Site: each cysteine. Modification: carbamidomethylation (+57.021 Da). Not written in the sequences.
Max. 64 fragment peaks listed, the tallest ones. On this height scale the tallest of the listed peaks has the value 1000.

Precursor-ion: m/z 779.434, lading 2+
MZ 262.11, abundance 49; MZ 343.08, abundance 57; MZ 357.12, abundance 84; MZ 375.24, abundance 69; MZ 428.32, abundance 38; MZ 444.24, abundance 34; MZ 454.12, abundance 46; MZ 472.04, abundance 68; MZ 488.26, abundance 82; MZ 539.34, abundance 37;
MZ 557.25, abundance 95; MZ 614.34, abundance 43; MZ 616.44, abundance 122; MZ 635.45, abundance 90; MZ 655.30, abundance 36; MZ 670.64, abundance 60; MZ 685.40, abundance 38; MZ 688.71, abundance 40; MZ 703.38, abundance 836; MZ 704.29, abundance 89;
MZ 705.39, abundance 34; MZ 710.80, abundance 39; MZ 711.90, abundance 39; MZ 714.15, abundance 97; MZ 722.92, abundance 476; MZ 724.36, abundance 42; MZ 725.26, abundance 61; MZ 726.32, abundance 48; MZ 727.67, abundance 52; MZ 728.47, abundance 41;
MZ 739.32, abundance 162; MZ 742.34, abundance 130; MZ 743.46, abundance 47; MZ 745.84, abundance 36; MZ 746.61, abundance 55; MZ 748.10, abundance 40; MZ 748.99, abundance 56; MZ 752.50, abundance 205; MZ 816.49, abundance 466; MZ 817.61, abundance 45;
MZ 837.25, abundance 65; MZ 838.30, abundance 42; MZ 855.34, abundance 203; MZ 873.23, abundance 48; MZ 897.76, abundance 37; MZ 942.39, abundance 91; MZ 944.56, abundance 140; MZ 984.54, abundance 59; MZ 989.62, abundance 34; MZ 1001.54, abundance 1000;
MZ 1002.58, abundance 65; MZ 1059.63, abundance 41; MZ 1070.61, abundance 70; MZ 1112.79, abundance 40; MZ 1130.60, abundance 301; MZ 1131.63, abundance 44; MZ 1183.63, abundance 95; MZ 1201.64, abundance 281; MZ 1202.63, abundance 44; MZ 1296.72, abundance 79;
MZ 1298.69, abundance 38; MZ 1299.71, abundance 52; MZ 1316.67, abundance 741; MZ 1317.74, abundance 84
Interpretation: IKDAEGQISQLLSR
Assignment confidence: 0.99
Mods: none; Intensity explained: 80%; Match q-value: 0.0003; Protein match: Protein FAM81A (Fam81a, Q3UXZ6); Organism: Mus musculus; Neutral mass: 1556.853 Da; Residues whose order the peaks leave open: S13-R14
Fragment matches:
ion	m/z
y9	1001.54
y6	703.38
y12	1316.67
y13^2	722.92
y7	816.49
y10	1130.60
y11	1201.64
b8	855.34
y8	944.56
b7	742.34
y5	616.44
y13-H2O^2	714.15
b5	557.25
b11	1183.63
b9	942.39
y6 isotope	704.29
y12 isotope	1317.74
b3	357.12
y4	488.26
b12	1296.72
b10	1070.61
y3	375.24
y9 isotope	1002.58
b7-NH3	725.26
y9-NH3	984.54
y12-NH3	1299.71
y2	262.11
b7 isotope	743.46
y7 isotope	817.61
y10 isotope	1131.63
y11 isotope	1202.63
b6	614.34
b7-H2O	724.36
b4	428.32
y6-H2O	685.40
y12-H2O	1298.69
b5-H2O	539.34

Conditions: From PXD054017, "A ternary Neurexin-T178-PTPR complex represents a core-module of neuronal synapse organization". Species in the dataset: Mus musculus and Rattus norvegicus. Sample conditions: material: brain membrane fraction; treatment: affinity purification with anti-TAFA1; method: Orbitrap Elite, CID top10. Enzymatic digestion was performed using trypsin. How were the ions fragmented? By CID. Fragment masses are of low resolution, good to about 0.5 m/z.